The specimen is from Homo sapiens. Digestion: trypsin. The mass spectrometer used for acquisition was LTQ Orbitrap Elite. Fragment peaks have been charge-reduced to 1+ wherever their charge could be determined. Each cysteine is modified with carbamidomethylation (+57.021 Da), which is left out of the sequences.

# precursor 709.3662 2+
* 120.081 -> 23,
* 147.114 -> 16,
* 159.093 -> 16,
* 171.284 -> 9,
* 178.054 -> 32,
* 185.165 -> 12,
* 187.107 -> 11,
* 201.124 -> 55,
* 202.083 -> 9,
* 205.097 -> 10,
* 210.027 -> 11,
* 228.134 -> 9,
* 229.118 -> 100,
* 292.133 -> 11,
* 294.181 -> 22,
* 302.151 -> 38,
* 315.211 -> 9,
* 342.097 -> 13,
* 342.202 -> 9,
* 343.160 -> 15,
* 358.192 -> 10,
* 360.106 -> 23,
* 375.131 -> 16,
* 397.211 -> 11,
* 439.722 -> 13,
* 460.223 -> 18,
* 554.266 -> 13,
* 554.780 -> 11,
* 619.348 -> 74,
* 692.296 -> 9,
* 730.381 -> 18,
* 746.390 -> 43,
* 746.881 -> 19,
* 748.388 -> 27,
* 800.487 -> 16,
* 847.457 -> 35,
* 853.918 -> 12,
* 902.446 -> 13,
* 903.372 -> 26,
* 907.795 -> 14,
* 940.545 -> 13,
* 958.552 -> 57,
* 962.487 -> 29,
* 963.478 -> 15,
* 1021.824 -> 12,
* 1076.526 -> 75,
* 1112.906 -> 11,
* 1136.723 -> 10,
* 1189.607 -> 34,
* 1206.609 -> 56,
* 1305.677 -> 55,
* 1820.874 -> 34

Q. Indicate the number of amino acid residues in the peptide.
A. Residues: 12.

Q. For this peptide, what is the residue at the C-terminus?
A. K, lysine.

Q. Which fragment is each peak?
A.
- y1 +K, 147.114
- y2 +F, 294.181
- y5 +PEV, 619.348
- y6 +E, 748.388
- y7 +V, 847.457
- y8 +D, 962.487
- y9 +N, 1076.526
- y10 +I, 1189.607
- b2 +VE, 229.118
- b3 +I, 342.202
- y6-H2O, 730.381
- a2, 201.124
- internal IN, 228.134
- internal IND, 343.160
- imm. F, 120.081

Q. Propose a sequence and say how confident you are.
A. VEINDVEPEVFK
Conf.: 99%

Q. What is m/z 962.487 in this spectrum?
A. The m/z 962.487 peak is y8, meaning the last 8 residues (DVEPEVFK), charge 1+.

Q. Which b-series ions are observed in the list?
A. b2 and b3.

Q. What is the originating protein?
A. Speckle-type POZ protein (SPOP, O43791), residues 241 to 252.